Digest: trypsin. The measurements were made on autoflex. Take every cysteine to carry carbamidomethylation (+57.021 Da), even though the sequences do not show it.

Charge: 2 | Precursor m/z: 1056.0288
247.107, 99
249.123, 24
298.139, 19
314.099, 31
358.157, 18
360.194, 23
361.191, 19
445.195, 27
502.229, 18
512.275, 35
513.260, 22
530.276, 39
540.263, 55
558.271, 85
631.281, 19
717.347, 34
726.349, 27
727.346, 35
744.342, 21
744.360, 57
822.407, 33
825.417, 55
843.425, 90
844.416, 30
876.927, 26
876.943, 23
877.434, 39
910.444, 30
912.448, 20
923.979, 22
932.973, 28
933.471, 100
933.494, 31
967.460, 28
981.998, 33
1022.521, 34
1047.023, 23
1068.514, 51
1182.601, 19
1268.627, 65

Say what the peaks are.
247.107 y2 | 360.194 y3 | 967.460 y8 | 1068.514 y9 | 1268.627 y11 | 877.434 y15++ | 358.157 b3 | 445.195 b4 | 558.271 b5 | 744.360 b6 | 843.425 b7 | 932.973 b16++ | 540.263 b5-H2O | 726.349 b6-H2O | 825.417 b7-H2O | 912.448 b8-H2O | 923.979 b16-H2O++ | 530.276 a5 | 1047.023 p-H2O++ | 502.229 internal DSLW

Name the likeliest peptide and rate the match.
#1 LEDSLWVSLTDQHVQLPM (near certain, 99%)